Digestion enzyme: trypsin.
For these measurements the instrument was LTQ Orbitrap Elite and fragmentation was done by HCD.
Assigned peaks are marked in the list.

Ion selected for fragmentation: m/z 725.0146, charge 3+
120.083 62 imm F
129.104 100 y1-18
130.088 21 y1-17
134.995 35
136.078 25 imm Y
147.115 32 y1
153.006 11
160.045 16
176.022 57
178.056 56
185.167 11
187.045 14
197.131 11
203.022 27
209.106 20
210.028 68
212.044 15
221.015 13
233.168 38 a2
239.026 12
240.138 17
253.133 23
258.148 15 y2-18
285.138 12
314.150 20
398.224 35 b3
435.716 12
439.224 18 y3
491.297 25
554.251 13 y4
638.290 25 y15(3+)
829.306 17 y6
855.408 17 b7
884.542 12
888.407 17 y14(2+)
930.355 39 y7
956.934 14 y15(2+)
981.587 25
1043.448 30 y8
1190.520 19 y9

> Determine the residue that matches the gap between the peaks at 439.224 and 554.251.
The peaks are 115.027 apart, matching aspartate (D) with residue mass 115.027.

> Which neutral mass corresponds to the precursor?
Subtract 1.00728 from the m/z and multiply the result by 3: 2172.022 Da.

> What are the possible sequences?
LFHAEQEKFLTC(cam)DDYEK (confidence 90%)